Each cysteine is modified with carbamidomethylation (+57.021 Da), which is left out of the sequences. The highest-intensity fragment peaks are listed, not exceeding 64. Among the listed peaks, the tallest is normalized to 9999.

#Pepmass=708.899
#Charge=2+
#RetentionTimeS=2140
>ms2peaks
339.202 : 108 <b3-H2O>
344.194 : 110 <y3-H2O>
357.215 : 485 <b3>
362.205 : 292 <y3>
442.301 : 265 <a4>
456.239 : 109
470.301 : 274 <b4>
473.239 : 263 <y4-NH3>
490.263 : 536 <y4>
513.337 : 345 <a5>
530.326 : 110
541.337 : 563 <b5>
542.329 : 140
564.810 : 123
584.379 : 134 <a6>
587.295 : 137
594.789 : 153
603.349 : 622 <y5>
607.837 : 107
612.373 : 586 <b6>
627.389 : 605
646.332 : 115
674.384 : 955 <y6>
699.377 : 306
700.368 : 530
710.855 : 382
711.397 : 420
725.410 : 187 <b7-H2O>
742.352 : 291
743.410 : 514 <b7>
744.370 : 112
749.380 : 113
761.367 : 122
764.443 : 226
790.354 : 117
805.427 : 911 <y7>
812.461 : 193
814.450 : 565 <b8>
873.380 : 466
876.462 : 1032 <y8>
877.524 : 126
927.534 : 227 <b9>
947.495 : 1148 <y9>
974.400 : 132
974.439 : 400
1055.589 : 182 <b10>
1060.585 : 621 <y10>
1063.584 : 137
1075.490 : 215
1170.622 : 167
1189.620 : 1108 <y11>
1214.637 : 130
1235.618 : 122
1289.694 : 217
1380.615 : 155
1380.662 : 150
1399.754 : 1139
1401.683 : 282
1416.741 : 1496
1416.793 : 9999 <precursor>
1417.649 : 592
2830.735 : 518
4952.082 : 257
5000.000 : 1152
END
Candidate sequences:
- KVEIAAMALQQSK [firm, 99%]
Modified residues: none
Theoretical neutral mass: 1415.7806 Da
Bond coverage: 9 of 12
Residues whose order the peaks leave open: K1-V2, Q11-K13

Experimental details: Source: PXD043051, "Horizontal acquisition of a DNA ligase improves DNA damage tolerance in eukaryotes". Species of origin: Adineta vaga. The sample: material: whole animal soluble protein extract. Digestion of the proteins employed trypsin. What were the spectra measured on? timsTOF Pro.